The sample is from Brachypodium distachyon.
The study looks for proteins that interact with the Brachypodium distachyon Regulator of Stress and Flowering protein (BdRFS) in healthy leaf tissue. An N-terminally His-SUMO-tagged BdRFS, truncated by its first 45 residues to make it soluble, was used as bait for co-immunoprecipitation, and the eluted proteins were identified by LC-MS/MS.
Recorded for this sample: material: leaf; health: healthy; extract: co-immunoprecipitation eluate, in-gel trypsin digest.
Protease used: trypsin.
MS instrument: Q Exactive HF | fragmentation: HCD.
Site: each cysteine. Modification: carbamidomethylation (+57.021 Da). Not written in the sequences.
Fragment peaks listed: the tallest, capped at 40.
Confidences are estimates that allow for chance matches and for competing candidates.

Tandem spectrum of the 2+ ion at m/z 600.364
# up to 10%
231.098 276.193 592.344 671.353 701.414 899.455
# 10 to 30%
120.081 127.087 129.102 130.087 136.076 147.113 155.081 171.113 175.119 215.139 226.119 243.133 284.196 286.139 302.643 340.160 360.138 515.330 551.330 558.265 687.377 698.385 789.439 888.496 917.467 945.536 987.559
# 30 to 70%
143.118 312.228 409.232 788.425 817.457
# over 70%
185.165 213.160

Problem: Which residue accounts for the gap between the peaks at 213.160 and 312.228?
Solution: Difference 99.068, in line with valine (V) (residue mass 99.068).

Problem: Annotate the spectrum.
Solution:
y1 +K	147.113
y5	592.344
y7 +PQ	817.457
y7²⁺	409.232
y8 +A	888.496
y9 +V	987.559
b2 +LV	213.160
b3 +V	312.228
y1-H2O	129.102
y1-NH3	130.087
a2	185.165
internal VA-CO	143.118
internal VA	171.113
internal PQ	226.119
internal PQN	340.160
internal PQNFA	558.265
internal PQNFAI	671.353
immonium F	120.081

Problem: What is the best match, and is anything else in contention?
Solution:
  LVVAPQNFAIK | 0.99

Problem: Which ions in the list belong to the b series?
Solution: b2 and b3.

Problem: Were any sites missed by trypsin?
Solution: Zero.

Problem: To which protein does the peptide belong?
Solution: Proteasome subunit beta (LOC100827540, I1GPC9), residues 170 to 180.